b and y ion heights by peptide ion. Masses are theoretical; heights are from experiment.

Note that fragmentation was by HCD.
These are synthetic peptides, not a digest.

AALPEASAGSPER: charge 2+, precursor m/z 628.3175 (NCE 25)
• 1000.469  310 (y(10))
• 903.417  30 (y(9))
• 774.374  70 (y(8))
• 703.337  70 (y(7))
• 616.305  30 (y(6))
• 557.280  180 (y(11)++)
• 553.298  20 (b(6))
• 545.268  50 (y(5))
• 500.738  999 (y(10)++)
• 488.246  10 (y(4))
• 401.214  20 (y(3))
• 256.166  70 (b(3))
• 143.081  20 (b(2))

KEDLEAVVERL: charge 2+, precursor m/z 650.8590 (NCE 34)
• 1172.616  753 (y(10))
• 1043.573  968 (y(9))
• 928.546  584 (y(8))
• 884.472  46 (b(8))
• 815.462  999 (y(7))
• 785.404  92 (b(7))
• 686.420  999 (y(6))
• 615.382  400 (y(5))
• 615.298  77 (b(5))
• 585.312  138 (b(10)++)
• 516.314  415 (y(4))
• 486.256  138 (b(4))
• 417.246  154 (y(3))
• 373.172  430 (b(3))
• 288.203  292 (y(2))
• 258.145  261 (b(2))
• 132.102  15 (y(1))

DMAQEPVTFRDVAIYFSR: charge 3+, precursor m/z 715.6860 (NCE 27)
• 949.992  519 (y(16)++)
• 914.473  410 (y(15)++)
• 850.444  460 (y(14)++)
• 785.922  999 (y(13)++)
• 756.404  40 (y(6))
• 695.327  10 (b(12)++)
• 687.862  70 (y(11)++)
• 685.367  30 (y(5))
• 637.338  30 (y(10)++)
• 575.213  60 (b(5))
• 572.283  50 (y(4))
• 446.170  40 (b(4))
• 409.219  10 (y(3))
• 318.112  100 (b(3))
• 247.075  280 (b(2))
• 175.119  30 (y(1))

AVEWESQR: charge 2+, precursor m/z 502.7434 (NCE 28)
• 933.442  20 (y(7))
• 834.374  999 (y(6))
• 705.331  739 (y(5))
• 615.277  20 (b(5))
• 519.252  420 (y(4))
• 486.235  30 (b(4))
• 467.225  30 (y(7)++)
• 417.691  50 (y(6)++)
• 390.210  380 (y(3))
• 353.169  40 (y(5)++)
• 303.178  60 (y(2))
• 300.155  160 (b(3))
• 175.119  80 (y(1))
• 171.113  579 (b(2))

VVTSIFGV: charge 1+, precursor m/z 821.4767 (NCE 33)
• 704.398  32 (b(7))
• 647.376  48 (b(6))
• 522.292  79 (y(5))
• 500.308  127 (b(5))
• 435.260  63 (y(4))
• 387.224  444 (b(4))
• 322.176  380 (y(3))
• 300.192  396 (b(3))
• 199.144  999 (b(2))
• 175.108  63 (y(2))

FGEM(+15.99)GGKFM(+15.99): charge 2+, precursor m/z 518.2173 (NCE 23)
• 888.359  400 (y(8))
• 870.381  160 (b(8))
• 831.338  120 (y(7))
• 723.313  160 (b(7))
• 702.295  679 (y(6))
• 595.218  30 (b(6))
• 555.260  999 (y(5))
• 538.197  50 (b(5))
• 498.238  180 (y(4))
• 481.175  390 (b(4))
• 444.683  460 (y(8)++)
• 441.217  70 (y(3))
• 416.172  519 (y(7)++)
• 351.651  210 (y(6)++)
• 334.140  400 (b(3))
• 313.122  190 (y(2))
• 205.097  270 (b(2))
• 166.053  230 (y(1))